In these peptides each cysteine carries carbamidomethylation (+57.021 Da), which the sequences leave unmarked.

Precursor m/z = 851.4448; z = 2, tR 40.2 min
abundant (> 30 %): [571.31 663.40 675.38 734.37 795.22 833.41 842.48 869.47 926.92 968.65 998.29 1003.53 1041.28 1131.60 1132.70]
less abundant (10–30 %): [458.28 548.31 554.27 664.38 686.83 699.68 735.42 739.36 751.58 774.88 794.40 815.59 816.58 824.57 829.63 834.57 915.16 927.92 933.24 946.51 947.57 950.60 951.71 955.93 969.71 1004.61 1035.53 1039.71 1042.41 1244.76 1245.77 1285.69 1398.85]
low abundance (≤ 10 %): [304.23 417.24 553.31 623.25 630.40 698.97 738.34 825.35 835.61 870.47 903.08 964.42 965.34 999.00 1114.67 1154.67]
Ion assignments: 304.23 = y2 +ER | 417.24 = y3 +L | 548.31 = y4 +M | 663.40 = y5 +D | 734.37 = y6 +A | 833.41 = y7 +V | 946.51 = y8 +I | 1003.53 = y9 +G | 1131.60 = y10 +Q | 1244.76 = y11 +I | 686.83 = y12++ +Q | 751.58 = y13++ +E | 458.28 = b4 | 571.31 = b5 +I | 869.47 = b8 +QGI | 968.65 = b9 +V | 1039.71 = b10 +A | 1154.67 = b11 +D | 1285.69 = b12 +M | 1398.85 = b13 +L | 553.31 = b5-H2O | 554.27 = b5-NH3 | 738.34 = b7-H2O | 739.36 = b7-NH3 | 950.60 = b9-H2O | 842.48 = precursor-H2O++ | 664.38 = y5 isotope | 735.42 = y6 isotope | 834.57 = y7 isotope | 870.47 = b8 isotope | 947.57 = y8 isotope | 969.71 = b9 isotope | 1004.61 = y9 isotope | 1132.70 = y10 isotope | 1245.77 = y11 isotope
Candidate: SLEQIQGIVADMLER
Certainty: 0.99
Chemical formula: C72H124N20O25S; Calculated monoisotopic mass: 1700.8767 Da; Error: -1.0 ppm; Share of listed intensity explained: 65%; Cleavages seen: 12 of 14; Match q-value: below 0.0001; From protein: 1-(5-phosphoribosyl)-5-amino-4-imidazole-carboxylate carboxylase (B2M23_11060, A0AAC9W3G5); Neutral mass: 1700.875 Da

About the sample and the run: The sample analysed here came from Eubacterium limosum. The sample: strain: ATCC 8486; material: cells; medium: defined medium with 50 mM proline betaine; treatment: growth substrate proline betaine. Protease: trypsin. The mass spectrometer used for acquisition was Orbitrap Fusion. Fragment m/z values are accurate only to about 0.5.